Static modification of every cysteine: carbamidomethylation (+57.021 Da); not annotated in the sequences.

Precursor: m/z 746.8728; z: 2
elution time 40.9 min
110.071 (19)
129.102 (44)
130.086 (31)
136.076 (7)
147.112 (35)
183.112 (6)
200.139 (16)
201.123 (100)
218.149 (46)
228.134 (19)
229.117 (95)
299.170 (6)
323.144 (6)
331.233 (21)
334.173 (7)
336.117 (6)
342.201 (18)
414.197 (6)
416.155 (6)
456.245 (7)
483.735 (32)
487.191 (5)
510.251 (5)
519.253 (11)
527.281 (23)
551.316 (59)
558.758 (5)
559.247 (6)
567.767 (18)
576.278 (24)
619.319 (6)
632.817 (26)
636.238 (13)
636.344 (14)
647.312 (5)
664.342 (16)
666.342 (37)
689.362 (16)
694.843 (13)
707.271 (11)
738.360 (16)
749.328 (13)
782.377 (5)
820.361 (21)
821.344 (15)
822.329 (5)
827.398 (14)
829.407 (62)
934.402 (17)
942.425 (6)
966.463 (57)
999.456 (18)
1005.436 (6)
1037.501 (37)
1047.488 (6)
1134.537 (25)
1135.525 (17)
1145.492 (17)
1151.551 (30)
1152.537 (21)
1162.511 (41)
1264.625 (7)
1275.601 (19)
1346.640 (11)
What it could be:
1. DLLNAHYDGYLAK, 99%
PTMs: none; Chemical formula: C68H101N17O21; Theoretical neutral mass: 1491.7358 Da; Precursor mass error: -3.2 ppm; Backbone bonds with an ion: 12 of 12; Species: Homo sapiens; Measured neutral mass: 1491.731 Da
Annotation: 110.07 Imm-H, 129.10 y1-H2O, 130.09 y1-NH3, 136.08 Imm-Y, 147.11 y1, 200.14 y2-H2O, 201.12 a2, 218.15 y2, 228.13 internal-LN, 229.12 b2, 299.17 internal-LNA, 323.14 internal-NAH, 331.23 y3, 334.17 internal-GYL, 336.12 internal-YDG, 342.20 b3, 416.16 internal-HYD, 456.25 b4, 483.74 y8++, 487.19 internal-AHYD, 510.25 b5-NH3, 519.25 y9++, 527.28 b5, 551.32 y5, 567.77 y10-NH3++, 576.28 y10++, 632.82 y11++, 636.34 a6, 647.31 b6-NH3, 664.34 b6, 666.34 y6, 689.36 y12++, 738.36 precursor-NH3++, 827.40 b7, 829.41 y7, 942.43 b8, 966.46 y8, 999.46 b9, 1037.50 y9, 1145.49 b10-NH3, 1151.55 y10, 1162.51 b10, 1264.63 y11, 1275.60 b11, 1346.64 b12

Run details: The specimen is from Homo sapiens. The method of fragmentation was HCD.